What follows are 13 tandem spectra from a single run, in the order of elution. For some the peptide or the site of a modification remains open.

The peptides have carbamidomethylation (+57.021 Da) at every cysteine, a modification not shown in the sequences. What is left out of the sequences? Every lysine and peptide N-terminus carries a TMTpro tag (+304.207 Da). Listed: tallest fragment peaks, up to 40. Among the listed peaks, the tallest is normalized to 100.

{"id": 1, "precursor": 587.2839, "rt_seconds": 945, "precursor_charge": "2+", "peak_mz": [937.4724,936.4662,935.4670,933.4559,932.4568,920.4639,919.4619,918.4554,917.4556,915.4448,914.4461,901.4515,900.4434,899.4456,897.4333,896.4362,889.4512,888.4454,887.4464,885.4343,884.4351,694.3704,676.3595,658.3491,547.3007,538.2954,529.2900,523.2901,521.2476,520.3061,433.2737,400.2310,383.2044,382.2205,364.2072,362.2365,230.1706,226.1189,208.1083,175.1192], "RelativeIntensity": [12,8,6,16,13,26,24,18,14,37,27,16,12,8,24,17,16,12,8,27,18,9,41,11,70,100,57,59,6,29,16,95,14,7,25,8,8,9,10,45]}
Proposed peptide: GASSS[+79.9663]PQR
Confidence in the match: strong
Competing matches: GASS[+79.9663]SPQR (very weak)
Localization is not certain.
Mass error: +1.8 ppm | Matched intensity: 36% | Bond coverage: 5 of 7 | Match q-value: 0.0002
Matched peaks (first sequence):
- y1+, 175.1192
- b1+, 362.2365
- y3-H2O+, 382.2205
- y3-NH3+, 383.2044
- y3+, 400.2310
- b2+, 433.2737
- b3+, 520.3061
- precursor-H3PO4++, 538.2954
- b5-H3PO4+, 676.3595

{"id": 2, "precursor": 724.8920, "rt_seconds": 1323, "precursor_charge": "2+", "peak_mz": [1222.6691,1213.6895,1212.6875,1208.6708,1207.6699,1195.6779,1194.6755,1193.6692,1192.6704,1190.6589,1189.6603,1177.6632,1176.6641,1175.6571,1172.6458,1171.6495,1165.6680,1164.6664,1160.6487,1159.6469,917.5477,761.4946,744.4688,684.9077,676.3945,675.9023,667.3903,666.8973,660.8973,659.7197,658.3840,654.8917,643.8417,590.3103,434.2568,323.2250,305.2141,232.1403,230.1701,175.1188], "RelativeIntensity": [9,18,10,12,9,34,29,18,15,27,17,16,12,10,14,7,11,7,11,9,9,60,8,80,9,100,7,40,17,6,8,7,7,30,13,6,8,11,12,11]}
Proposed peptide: ESS[+79.9663]PKGR
Confidence in the match: strong
Competing matches: ES[+79.9663]SPKGR (very weak)
Localization is not certain.
Mass error: +0.9 ppm | Matched intensity: 37% | Bond coverage: 4 of 6 | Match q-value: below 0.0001
Matched peaks (first sequence):
- y1+, 175.1188
- y2+, 232.1403
- cleaved tag, 305.2141
- b1+, 434.2568
- b3-H3PO4+, 590.3103
- precursor-H3PO4++, 675.9023
- y4-NH3+, 744.4688
- y4+, 761.4946
- y6-H3PO4+, 917.5477
- b6-H3PO4+, 1176.6641
- b6-H3PO4+ iso1, 1177.6632

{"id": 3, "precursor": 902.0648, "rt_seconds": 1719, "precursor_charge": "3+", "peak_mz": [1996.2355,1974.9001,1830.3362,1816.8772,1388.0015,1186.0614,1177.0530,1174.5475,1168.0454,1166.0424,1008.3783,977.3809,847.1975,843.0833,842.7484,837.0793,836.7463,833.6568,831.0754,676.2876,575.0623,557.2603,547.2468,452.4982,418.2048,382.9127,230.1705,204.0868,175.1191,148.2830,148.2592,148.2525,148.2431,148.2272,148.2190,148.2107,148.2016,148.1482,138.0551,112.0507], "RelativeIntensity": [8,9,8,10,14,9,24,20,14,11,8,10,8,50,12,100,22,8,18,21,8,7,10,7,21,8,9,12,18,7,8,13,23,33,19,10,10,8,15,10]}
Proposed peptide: RKGS[+79.9663]GS[+79.9663]EQEGEDEEGGER
Confidence in the match: strong
Mass error: +2.0 ppm | Matched intensity: 13% | Bond coverage: 5 of 17 | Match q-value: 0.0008
Matched peaks:
- y1+, 175.1191
- y4+, 418.2048
- y5+, 547.2468
- y6+, 676.2876
- y9+, 977.3809

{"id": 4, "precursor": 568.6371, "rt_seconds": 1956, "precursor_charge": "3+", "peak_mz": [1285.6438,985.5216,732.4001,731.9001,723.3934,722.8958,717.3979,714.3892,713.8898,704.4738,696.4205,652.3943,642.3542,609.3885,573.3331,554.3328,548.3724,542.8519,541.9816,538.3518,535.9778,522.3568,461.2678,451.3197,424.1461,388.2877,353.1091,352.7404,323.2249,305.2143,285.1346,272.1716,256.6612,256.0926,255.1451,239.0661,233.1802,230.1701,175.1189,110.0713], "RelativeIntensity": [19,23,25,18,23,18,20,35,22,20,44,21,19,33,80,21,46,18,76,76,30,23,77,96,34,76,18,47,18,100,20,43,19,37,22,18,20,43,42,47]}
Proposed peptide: SS[+79.9663]PQTDKPR
Confidence in the match: strong
Competing matches: S[+79.9663]SPQTDKPR (very weak)
Localization is not certain.
Mass error: -0.3 ppm | Matched intensity: 31% | Bond coverage: 4 of 8 | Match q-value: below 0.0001
Matched peaks (first sequence):
- y1+, 175.1189
- y2-NH3+, 255.1451
- y2+, 272.1716
- cleaved tag, 305.2143
- y3++, 352.7404
- b2-H3PO4+, 461.2678
- precursor-H3PO4+++, 535.9778
- y7++, 573.3331
- y3+, 704.4738

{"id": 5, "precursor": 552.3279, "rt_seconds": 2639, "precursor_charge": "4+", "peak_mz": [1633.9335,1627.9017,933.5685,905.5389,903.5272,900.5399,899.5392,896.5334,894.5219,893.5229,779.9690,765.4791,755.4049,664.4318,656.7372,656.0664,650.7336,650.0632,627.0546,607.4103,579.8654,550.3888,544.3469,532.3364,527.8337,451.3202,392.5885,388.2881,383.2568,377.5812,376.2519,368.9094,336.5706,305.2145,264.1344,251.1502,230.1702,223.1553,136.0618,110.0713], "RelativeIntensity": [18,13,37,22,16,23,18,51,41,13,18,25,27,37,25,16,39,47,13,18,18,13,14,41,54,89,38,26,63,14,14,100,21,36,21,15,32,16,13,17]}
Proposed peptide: AARKS[+79.9663]APATGGVK
Confidence in the match: very strong
Mass error: +0.4 ppm | Matched intensity: 29% | Bond coverage: 7 of 12 | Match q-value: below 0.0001
Matched peaks:
- cleaved tag, 305.2145
- b1+, 376.2519
- y1+, 451.3202
- precursor-H3PO4++++, 527.8337
- y2+, 550.3888
- y3+, 607.4103
- y4+, 664.4318
- y5+, 765.4791
- b11-H3PO4++, 779.9690
- y7+, 933.5685

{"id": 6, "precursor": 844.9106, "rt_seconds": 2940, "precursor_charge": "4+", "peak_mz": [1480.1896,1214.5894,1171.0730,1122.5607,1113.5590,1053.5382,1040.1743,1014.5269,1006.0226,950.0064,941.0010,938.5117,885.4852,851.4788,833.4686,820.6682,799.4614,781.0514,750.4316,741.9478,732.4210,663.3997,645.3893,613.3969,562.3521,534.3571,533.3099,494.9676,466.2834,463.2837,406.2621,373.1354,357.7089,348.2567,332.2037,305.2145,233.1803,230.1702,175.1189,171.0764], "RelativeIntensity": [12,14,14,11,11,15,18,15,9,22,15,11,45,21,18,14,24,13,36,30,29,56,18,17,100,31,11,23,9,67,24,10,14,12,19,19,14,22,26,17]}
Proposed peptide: TGVTSTSDS[+79.9663]EEEGDDQEGEKKR
Confidence in the match: very strong
Mass error: -0.1 ppm | Matched intensity: 82% | Bond coverage: 15 of 21 | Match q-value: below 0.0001
Matched peaks:
- y1+, 175.1189
- cleaved tag, 305.2145
- internal-DQE, 373.1354
- b1+, 406.2621
- b2+, 463.2837
- y7+++, 494.9676
- y8+++, 533.3099
- a3+, 534.3571
- b3+, 562.3521
- y5++, 613.3969
- b4-H2O+, 645.3893
- b4+, 663.3997
- b5-H2O+, 732.4210
- y7++, 741.9478
- b5+, 750.4316
- y8++, 799.4614
- b6-H2O+, 833.4686
- b6+, 851.4788
- y10++, 885.4852
- b7+, 938.5117
- y11-H2O++, 941.0010
- y11++, 950.0064
- y12-NH3++, 1006.0226
- y12++, 1014.5269
- b8+, 1053.5382
- y14-H3PO4++, 1113.5590
- b9-H3PO4+, 1122.5607
- y15-H3PO4++, 1171.0730
- y16-H3PO4++, 1214.5894

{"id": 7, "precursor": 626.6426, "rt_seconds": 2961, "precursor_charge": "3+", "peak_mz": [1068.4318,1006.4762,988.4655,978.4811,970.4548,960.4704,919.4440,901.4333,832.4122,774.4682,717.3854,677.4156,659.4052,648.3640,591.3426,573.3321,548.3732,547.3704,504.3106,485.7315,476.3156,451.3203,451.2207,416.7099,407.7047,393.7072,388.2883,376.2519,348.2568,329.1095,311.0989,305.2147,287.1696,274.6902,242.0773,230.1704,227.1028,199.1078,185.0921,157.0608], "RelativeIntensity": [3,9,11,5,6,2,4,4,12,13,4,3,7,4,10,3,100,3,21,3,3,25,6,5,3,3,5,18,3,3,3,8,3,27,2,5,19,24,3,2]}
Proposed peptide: AQSGS[+79.9663]DSSPEPK
Confidence in the match: strong
Mass error: -0.3 ppm | Matched intensity: 81% | Bond coverage: 8 of 11
Matched peaks:
- internal-SP, 185.0921
- internal-PE-CO, 199.1078
- internal-PE, 227.1028
- y2++, 274.6902
- cleaved tag, 305.2147
- a1+, 348.2568
- b1+, 376.2519
- y1+, 451.3203
- a2+, 476.3156
- b2+, 504.3106
- y2+, 548.3732
- b3-H2O+, 573.3321
- b3+, 591.3426
- b4+, 648.3640
- y3-H2O+, 659.4052
- y3+, 677.4156
- b5-H3PO4+, 717.3854
- y4+, 774.4682
- b6-H3PO4+, 832.4122
- b7-H3PO4+, 919.4440
- b8-H3PO4+, 1006.4762

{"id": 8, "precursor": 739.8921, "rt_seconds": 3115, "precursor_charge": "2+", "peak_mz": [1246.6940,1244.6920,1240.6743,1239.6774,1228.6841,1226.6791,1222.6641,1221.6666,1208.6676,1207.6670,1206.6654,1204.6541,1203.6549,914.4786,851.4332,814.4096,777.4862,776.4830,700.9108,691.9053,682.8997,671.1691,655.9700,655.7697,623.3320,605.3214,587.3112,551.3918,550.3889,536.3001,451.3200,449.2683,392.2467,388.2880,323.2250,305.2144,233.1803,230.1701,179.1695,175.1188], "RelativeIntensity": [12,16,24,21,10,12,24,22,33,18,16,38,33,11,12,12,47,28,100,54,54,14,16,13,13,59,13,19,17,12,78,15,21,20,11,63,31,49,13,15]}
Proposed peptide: SGSS[+79.9663]PEVK
Confidence in the match: very strong
Mass error: +1.5 ppm | Matched intensity: 27% | Bond coverage: 6 of 7 | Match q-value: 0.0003
Matched peaks:
- cleaved tag, 305.2144
- b1+, 392.2467
- b2+, 449.2683
- y1+, 451.3200
- b3+, 536.3001
- y2+, 550.3889
- b4-H3PO4+, 605.3214
- y4+, 776.4830

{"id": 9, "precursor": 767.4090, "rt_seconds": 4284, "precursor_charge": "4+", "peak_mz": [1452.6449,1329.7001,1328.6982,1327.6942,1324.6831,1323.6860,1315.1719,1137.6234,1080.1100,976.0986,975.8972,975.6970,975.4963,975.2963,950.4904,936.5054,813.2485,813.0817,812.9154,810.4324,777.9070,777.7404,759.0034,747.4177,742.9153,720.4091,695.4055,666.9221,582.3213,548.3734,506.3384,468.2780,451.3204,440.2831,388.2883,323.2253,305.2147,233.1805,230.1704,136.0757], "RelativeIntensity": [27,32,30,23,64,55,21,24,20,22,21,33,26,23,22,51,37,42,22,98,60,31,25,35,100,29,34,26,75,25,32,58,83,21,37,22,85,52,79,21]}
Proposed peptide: YNLDAS[+79.9663]EEEDSNKKK
Confidence in the match: very strong
Mass error: +0.1 ppm | Matched intensity: 45% | Bond coverage: 6 of 14 | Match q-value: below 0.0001
Matched peaks:
- immonium Y, 136.0757
- cleaved tag, 305.2147
- a1+, 440.2831
- y1+, 451.3204
- b1+, 468.2780
- y5+++, 506.3384
- b2+, 582.3213
- b3+, 695.4055
- precursor-H3PO4++++, 742.9153
- y5++, 759.0034
- b4+, 810.4324
- b6-H3PO4+, 950.4904
- y11-H3PO4++, 1080.1100
- y12-H3PO4++, 1137.6234
- b10-H3PO4+, 1452.6449

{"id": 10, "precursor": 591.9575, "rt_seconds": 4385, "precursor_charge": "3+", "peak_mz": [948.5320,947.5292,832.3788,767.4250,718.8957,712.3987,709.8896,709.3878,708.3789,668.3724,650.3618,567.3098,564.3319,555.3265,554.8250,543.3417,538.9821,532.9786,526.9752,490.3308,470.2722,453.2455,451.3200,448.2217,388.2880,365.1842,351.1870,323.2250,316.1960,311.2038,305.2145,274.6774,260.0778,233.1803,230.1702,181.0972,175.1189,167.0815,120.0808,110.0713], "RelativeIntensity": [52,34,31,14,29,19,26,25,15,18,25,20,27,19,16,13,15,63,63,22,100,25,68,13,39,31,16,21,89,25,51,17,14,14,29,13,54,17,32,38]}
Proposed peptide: SRT[+79.9663]PS[+79.9663]LPTPPTR
Confidence in the match: strong
Mass error: -2.3 ppm | Matched intensity: 36% | Bond coverage: 5 of 11 | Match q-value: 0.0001
Matched peaks:
- y1+, 175.1189
- b2++, 274.6774
- cleaved tag, 305.2145
- b3-H3PO4++, 316.1960
- b3++, 365.1842
- b5-H3PO4++, 448.2217
- y4-NH3+, 453.2455
- y4+, 470.2722
- y6-H2O+, 650.3618
- y6+, 668.3724
- y9-H3PO4+, 947.5292

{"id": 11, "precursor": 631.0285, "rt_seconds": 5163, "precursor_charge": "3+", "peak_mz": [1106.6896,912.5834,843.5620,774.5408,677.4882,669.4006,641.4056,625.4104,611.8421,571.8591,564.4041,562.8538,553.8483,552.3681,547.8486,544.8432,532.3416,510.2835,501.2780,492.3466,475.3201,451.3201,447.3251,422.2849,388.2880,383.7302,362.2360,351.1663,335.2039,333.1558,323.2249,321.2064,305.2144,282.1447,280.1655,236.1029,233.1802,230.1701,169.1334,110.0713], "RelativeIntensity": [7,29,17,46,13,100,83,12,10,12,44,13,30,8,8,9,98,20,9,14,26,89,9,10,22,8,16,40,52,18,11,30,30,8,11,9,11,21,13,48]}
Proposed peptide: GLGHPPSS[+79.9663]PLLK
Confidence in the match: strong
Mass error: +0.6 ppm | Matched intensity: 70% | Bond coverage: 9 of 11 | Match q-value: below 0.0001
Matched peaks:
- immonium H, 110.0713
- internal-PPS, 282.1447
- cleaved tag, 305.2144
- b4++, 335.2039
- b1+, 362.2360
- b5++, 383.7302
- y5-H3PO4++, 422.2849
- a2+, 447.3251
- y1+, 451.3201
- b2+, 475.3201
- b8-H3PO4++, 510.2835
- b3+, 532.3416
- y8-H3PO4++, 562.8538
- y2+, 564.4041
- y8++, 611.8421
- a4+, 641.4056
- b4+, 669.4006
- y3+, 677.4882
- y4+, 774.5408
- y5-H3PO4+, 843.5620

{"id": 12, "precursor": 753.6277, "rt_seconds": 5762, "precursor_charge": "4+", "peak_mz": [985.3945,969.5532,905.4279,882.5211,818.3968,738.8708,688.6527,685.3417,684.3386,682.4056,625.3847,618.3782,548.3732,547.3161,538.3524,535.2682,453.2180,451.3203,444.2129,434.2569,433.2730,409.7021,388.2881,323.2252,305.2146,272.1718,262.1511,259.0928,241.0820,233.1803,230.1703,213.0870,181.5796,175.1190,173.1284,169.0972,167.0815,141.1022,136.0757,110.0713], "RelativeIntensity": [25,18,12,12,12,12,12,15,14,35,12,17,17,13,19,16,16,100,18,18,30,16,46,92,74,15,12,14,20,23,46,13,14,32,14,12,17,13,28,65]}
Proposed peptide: QNS[+79.9663]SDSISSLNSITSHSSIGSSK
Confidence in the match: weak
Competing matches: QNSS[+79.9663]DSISSLNSITSHSSIGSSK (very weak)
Localization is not certain.
Matched peaks (first sequence):
- immonium H, 110.0713
- cleaved tag, 305.2146
- b1+, 433.2730
- y1+, 451.3203
- y2+, 538.3524
- b2+, 547.3161
- y3+, 625.3847
- y4+, 682.4056
- b5-H3PO4+, 818.3968
- y6+, 882.5211
- b6-H3PO4+, 905.4279
- y7+, 969.5532
- b6-H2O+, 985.3945

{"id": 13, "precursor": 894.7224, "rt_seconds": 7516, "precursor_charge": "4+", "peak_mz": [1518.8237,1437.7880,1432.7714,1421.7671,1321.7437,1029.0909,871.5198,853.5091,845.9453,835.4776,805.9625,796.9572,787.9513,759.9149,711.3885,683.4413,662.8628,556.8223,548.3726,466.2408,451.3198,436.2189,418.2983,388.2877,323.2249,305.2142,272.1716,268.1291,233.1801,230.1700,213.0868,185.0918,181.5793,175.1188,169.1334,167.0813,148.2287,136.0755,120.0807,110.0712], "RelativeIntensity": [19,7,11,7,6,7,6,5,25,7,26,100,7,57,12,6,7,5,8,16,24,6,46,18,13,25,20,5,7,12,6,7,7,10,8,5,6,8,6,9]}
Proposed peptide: LPPASTPTS[+79.9663]PSSPGLSPVPPPDKVDGFSR
Confidence in the match: very weak
Competing matches: LPPASTPTSPSS[+79.9663]PGLSPVPPPDKVDGFSR (very weak); LPPASTPTSPSSPGLS[+79.9663]PVPPPDKVDGFSR (very weak); LPPASTPTSPS[+79.9663]SPGLSPVPPPDKVDGFSR (very weak)
Localization is not certain.
Matched peaks (first sequence):
- immonium F, 120.0807
- y1+, 175.1188
- cleaved tag, 305.2142
- b1+, 418.2983
- y4+, 466.2408
- y7++, 556.8223
- y9++, 662.8628
- b4+, 683.4413
- y10++, 711.3885
- y11++, 759.9149
- b6-H2O+, 853.5091
- b6+, 871.5198
- y10+, 1421.7671
- y11+, 1518.8237

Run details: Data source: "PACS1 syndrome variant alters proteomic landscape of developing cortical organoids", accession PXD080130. Taxon: Homo sapiens. The sample: material: cortical organoids. The protease used was trypsin. Note that the data were acquired on Orbitrap Fusion Lumos with HCD fragmentation.